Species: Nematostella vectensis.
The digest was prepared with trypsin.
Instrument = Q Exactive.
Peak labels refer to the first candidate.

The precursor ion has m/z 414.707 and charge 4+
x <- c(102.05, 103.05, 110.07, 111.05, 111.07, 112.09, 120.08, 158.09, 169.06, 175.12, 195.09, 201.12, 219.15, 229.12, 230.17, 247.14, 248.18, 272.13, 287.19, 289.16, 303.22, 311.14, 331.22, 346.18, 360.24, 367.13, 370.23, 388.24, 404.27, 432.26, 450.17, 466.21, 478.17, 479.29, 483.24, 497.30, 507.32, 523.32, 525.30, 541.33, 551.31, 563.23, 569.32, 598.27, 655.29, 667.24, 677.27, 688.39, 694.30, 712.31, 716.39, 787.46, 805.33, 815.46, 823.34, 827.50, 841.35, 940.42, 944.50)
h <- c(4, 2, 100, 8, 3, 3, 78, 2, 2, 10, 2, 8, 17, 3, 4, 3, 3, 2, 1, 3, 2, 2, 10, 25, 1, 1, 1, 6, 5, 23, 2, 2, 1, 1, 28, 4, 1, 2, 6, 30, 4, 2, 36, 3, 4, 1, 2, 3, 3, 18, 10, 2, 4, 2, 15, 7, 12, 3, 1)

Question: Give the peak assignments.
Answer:
  110.07 imm. H
  120.08 imm. F
  569.32 b3
  541.33 a3
  483.24 y4
  346.18 y3
  432.26 b2
  712.31 y7
  219.15 internal FV-28
  823.34 y8-18
  841.35 y8
  716.39 b4
  175.12 y1
  331.22 b1
  201.12 internal VE-28
  404.27 a2
  655.29 y6
  551.31 b3-18
  102.05 imm. E
  230.17 cleaved tag
  229.12 internal VE
  111.07 imm. H 13C
  688.39 a4
  247.14 internal FV
  940.42 y9
  694.30 y7-18
  112.09 imm. R-17
  289.16 y2
  598.27 y5
  815.46 b5
  158.09 y1-17
  787.46 a5
  303.22 a1
  195.09 internal HG
  272.13 y2-17
  466.21 y4-17
  944.50 b6
  367.13 internal GGDH

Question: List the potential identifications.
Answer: [+229.1629]-TTHFVEGGDHGNR, high

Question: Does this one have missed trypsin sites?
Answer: Zero missed sites.

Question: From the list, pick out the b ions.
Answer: b1, b2, b3, b4, b5 and b6.

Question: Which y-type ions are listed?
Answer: y1, y2, y3, y4, y5, y6, y7, y8 and y9.

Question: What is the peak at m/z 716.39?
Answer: For m/z 716.39, the assignment is b4: the first 4 residues (TTHF), charge 1+.